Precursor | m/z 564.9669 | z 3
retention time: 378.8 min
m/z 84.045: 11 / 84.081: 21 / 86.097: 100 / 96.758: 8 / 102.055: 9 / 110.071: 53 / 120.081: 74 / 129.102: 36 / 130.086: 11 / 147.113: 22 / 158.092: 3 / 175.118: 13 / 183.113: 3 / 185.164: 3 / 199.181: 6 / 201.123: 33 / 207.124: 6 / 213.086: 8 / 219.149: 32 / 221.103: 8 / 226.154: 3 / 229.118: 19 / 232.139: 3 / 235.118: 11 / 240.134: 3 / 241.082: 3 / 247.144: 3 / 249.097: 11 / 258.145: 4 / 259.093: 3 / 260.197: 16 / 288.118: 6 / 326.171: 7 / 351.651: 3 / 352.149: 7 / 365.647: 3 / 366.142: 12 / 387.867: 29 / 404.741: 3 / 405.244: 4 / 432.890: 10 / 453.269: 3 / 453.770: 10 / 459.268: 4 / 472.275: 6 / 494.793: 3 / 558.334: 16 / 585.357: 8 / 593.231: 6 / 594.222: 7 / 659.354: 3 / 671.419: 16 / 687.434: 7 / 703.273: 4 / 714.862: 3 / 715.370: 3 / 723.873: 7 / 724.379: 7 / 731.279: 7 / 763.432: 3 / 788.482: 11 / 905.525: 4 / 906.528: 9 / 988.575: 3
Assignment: FVEEEAPKGLGFLEK
Match probability: 90%
Precursor mass error: +1.1 ppm; Matched intensity: 46%; Bond coverage: 5 of 14; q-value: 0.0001; Protein match: glutathione transferase (TRIADDRAFT_30702, B3S7H9); Residues the ladder does not order: F1-V2, E4-A6, P7-K8, G9-E14
Interpreted peaks:
84.045	immonium E-H2O
84.081	immonium K-NH3
86.097	immonium L/I
102.055	immonium E
120.081	immonium F
129.102	y(1)-H2O
130.086	y(1)-NH3
147.113	y(1)
219.149	a(2)
247.144	b(2)
258.145	y(2)-H2O
494.793	y(9)^2
659.354	y(12)^2
714.862	y(13)-H2O^2
715.370	y(13)-NH3^2
723.873	y(13)^2
724.379	y(13)^2 iso1
763.432	y(7)
988.575	y(9)

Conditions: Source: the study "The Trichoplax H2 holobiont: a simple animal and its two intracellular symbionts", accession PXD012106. The sample originates from Trichoplax sp. H2. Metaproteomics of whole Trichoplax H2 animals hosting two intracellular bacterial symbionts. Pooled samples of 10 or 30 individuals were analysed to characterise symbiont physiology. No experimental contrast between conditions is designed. Conditions of this sample: material: whole animals. Proteolysis was carried out with trypsin. Setup: Q Exactive, HCD.